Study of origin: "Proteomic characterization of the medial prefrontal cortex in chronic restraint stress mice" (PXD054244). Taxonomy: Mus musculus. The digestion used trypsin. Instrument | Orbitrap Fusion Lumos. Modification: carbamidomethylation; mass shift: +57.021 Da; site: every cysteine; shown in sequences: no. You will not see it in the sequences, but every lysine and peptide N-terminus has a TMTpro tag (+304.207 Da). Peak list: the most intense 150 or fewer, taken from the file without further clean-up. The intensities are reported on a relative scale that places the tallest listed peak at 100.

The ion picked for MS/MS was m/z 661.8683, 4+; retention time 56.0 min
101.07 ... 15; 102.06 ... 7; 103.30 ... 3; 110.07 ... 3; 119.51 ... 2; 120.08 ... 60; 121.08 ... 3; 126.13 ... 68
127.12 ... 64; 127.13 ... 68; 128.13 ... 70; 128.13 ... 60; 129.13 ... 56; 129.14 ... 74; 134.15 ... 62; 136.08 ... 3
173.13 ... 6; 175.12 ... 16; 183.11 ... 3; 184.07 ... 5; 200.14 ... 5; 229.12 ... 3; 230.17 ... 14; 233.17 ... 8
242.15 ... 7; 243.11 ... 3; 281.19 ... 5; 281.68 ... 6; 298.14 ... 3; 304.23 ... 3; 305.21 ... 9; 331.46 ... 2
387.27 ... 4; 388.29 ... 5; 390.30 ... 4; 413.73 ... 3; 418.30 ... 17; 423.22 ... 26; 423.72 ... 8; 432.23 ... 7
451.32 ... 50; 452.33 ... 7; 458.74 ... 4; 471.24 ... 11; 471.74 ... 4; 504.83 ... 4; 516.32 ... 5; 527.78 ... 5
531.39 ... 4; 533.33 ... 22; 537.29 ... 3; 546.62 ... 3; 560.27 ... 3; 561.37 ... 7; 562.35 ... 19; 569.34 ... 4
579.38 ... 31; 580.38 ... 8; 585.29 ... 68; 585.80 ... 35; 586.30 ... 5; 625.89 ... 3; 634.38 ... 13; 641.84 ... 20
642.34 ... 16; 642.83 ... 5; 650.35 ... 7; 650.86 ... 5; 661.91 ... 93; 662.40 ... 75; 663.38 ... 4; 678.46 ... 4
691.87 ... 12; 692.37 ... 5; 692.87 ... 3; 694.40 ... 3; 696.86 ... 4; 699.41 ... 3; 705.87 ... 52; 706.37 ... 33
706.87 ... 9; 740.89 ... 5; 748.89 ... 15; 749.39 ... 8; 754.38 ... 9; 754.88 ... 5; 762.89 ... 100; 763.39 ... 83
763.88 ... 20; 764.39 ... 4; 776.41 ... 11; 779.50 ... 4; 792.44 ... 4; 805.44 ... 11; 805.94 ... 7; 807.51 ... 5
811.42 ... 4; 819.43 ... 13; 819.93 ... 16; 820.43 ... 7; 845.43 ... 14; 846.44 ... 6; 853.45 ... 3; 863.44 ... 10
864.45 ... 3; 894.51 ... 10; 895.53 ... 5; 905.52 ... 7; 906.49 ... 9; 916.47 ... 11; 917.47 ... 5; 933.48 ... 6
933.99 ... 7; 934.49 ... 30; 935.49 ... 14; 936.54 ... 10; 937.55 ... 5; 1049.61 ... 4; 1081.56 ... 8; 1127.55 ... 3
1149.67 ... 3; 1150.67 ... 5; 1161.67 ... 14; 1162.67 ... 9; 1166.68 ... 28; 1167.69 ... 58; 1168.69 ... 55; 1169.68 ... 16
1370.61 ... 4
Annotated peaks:
y1 +K: 451.32
y2 +Q: 579.38
y4 +SL: 779.50
y5 +D: 894.51
b4(2+): 413.73
b5(2+) +D: 471.24
b6(2+) +I: 527.78
b7(2+) +D: 585.29
b8(2+) +L: 641.84
b9(2+) +Q: 705.87
b10(2+) +N: 762.89
b11(2+) +L: 819.43
b13(2+) +ID: 933.48
y2-H2O: 561.37
y2-NH3: 562.35
y2-NH3(2+): 281.68
b2-H2O: 537.29
b9-H2O(2+): 696.86
b10-NH3(2+): 754.38
Imm-Q: 101.07
Imm-Y: 136.08
intact tag: 305.21
reporter: 126.13
reporter: 127.12
reporter: 127.13
reporter: 128.13
reporter: 128.13
reporter: 129.13
reporter: 129.14
reporter: 134.15
y1 isotope: 452.33
b5(2+) isotope: 471.74
y2 isotope: 580.38
b7(2+) isotope: 585.80
b7(2+) 2nd isotope: 586.30
b8(2+) isotope: 642.34
b8(2+) 2nd isotope: 642.83
b9(2+) isotope: 706.37
b9(2+) 2nd isotope: 706.87
b10-NH3(2+) isotope: 754.88
b10(2+) isotope: 763.39
b10(2+) 2nd isotope: 763.88
b11(2+) isotope: 819.93
b11(2+) 2nd isotope: 820.43
Candidates:
- SYRDDIDLQNLIDSLQK [99%]
Monoisotopic mass: 2643.4365 Da; Share of listed intensity explained: 57%; Backbone bonds with an ion: 12 of 16; Protein's organism: Mus musculus; Neutral mass: 2643.444 Da
Likely interfering peptide: LLFEELVR (2+, m/z 661.91): y1 175.12, y3 387.27, y4 516.32, b2 531.39, b3 678.46, b5 936.54